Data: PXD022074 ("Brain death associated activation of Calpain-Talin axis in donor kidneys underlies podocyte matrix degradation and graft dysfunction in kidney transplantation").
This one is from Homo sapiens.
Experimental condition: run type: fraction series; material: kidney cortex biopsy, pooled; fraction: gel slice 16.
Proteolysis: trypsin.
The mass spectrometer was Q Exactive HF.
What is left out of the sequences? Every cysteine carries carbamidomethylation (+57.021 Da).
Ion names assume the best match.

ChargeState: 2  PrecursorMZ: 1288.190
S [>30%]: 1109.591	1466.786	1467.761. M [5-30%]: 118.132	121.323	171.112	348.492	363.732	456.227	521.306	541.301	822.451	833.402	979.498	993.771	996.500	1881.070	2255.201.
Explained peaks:
521.306,y4
822.451,y7
1466.786,y13
171.112,b1
541.301,b4
996.500,b8
1109.591,b9
979.498,b8-NH3
456.227,int PMNL
Candidate: [+42.0106]-KLEQPMNLIPFVETAMGLLNFK - weak
Measured neutral mass: 2574.365 Da